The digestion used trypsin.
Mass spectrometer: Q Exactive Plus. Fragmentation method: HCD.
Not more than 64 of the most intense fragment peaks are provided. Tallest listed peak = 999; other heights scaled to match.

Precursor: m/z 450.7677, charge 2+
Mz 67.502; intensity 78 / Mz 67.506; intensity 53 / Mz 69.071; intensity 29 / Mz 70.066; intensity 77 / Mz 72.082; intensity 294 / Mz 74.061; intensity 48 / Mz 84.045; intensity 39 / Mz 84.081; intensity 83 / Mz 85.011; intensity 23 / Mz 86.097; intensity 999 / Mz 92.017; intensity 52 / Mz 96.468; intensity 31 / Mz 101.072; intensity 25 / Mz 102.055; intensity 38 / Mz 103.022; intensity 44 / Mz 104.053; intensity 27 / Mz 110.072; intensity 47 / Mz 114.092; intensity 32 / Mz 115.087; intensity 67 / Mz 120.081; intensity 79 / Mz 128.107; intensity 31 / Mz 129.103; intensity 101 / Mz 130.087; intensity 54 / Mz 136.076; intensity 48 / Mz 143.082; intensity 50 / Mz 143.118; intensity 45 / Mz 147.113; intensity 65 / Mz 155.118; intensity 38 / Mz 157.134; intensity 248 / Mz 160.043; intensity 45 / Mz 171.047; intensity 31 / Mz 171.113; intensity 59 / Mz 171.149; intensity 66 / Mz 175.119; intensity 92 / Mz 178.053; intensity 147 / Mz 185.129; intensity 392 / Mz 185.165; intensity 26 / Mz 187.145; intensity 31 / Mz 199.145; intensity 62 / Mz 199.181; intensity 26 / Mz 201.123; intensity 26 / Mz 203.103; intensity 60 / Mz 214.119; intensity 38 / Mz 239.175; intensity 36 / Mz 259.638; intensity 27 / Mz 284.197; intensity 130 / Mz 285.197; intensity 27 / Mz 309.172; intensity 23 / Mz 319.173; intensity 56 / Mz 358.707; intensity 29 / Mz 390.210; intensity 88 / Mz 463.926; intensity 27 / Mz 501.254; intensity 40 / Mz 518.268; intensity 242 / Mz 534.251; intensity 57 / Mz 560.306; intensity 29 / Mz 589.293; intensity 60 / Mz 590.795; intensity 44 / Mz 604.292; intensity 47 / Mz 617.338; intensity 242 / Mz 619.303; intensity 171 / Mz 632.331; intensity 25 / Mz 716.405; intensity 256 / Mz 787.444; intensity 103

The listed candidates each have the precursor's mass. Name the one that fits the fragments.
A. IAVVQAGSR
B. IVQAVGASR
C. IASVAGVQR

A, which is IAVVQAGSR.

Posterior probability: 0.99
Peak annotations: 175.119 y1 +R, 319.173 y3 +GS, 390.210 y4 +A, 518.268 y5 +Q, 259.638 y5 2+, 617.338 y6 +V, 309.172 y6 2+, 716.405 y7 +V, 358.707 y7 2+, 787.444 y8 +A, 185.129 b2 +IA, 284.197 b3 +V, 157.134 a2, 143.118 internal AV-CO, 171.113 internal AV, 171.149 internal VV-CO, 199.145 internal VV, 72.082 immonium V, 84.045 immonium Q-NH3, 86.097 immonium L/I, 101.072 immonium Q